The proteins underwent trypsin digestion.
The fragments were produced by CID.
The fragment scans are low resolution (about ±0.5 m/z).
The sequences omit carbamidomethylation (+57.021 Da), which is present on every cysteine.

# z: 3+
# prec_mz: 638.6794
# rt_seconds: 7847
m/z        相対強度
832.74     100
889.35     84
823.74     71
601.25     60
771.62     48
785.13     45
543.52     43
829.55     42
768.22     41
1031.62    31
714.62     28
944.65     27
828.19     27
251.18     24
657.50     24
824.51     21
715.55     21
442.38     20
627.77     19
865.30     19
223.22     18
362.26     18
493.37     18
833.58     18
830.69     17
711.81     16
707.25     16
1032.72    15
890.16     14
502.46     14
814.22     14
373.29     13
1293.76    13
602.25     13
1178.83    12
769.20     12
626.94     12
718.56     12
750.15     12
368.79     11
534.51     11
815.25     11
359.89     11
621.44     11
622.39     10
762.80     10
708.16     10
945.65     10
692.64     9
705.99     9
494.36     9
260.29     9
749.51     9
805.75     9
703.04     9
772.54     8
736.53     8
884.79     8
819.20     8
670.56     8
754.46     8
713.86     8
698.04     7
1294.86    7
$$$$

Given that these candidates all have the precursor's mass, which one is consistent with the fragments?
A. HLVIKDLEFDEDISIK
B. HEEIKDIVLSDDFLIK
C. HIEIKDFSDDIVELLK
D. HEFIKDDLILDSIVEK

The answer is C, HIEIKDFSDDIVELLK. In terms of matched b and y ions, the counts are 9 for A, 11 for B, 26 for C and 5 for D.

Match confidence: 0.99
Identified fragments:
m/z 223.22: a_2
m/z 251.18: b_2
m/z 260.29: y_2
m/z 362.26: b_3-H2O
m/z 368.79: b_6^2+
m/z 373.29: y_3
m/z 442.38: b_7^2+
m/z 493.37: b_4
m/z 502.46: y_4
m/z 534.51: b_9-H2O^2+
m/z 543.52: b_9^2+
m/z 601.25: b_10^2+ or y_5
m/z 621.44: b_5
m/z 657.50: b_11^2+
m/z 698.04: b_12-H2O^2+
m/z 707.25: b_12^2+
m/z 714.62: y_6
m/z 736.53: b_6
m/z 768.22: y_13^2+
m/z 771.62: b_13^2+
m/z 819.20: b_14-H2O^2+
m/z 828.19: b_14^2+
m/z 829.55: y_7
m/z 830.69: y_7 13C
m/z 832.74: y_14^2+
m/z 884.79: b_15^2+
m/z 889.35: y_15^2+
m/z 944.65: y_8
m/z 945.65: y_8 13C
m/z 1031.62: y_9
m/z 1032.72: y_9 13C
m/z 1293.76: y_11
m/z 1294.86: y_11 13C